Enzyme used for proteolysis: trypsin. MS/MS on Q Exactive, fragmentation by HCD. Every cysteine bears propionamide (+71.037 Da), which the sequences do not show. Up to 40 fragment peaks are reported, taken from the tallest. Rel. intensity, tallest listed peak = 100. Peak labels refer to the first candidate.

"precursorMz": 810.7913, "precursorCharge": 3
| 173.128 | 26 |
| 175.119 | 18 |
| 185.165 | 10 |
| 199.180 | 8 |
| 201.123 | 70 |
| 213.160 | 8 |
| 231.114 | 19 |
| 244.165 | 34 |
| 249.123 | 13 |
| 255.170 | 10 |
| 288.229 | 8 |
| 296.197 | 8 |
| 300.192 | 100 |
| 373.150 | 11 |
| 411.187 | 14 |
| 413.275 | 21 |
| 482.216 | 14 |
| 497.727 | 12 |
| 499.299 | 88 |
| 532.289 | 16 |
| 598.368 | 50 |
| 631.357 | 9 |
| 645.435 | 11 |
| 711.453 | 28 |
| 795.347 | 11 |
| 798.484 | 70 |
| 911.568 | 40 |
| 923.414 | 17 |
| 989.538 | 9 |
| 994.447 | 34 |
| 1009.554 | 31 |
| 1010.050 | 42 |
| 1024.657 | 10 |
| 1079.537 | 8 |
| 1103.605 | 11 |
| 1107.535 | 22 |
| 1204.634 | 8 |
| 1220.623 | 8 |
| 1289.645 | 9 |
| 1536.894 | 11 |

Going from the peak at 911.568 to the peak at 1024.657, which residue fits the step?
The spacing comes out at 113.089. That corresponds to leucine or isoleucine (L/I), residue mass 113.084.

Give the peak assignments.
175.119 [y1+], 499.299 [y4+], 598.368 [y5+], 711.453 [y6+], 798.484 [y7+], 911.568 [y8+], 1024.657 [y9+], 1009.554 [y19++], 201.123 [b2+], 300.192 [b3+], 413.275 [b4+], 173.128 [a2+], 185.165 [LV-CO internal], 213.160 [LV internal], 296.197 [VPV internal], 411.187 [PPTD internal], 1010.050 [y19++ isotope]

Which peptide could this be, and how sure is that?
SLVLPPTDAPSEQALLSLVPVQR
Reliability: firm

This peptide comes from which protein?
Band 3 anion transport protein (SLC4A1, P02730), residues 318 to 340.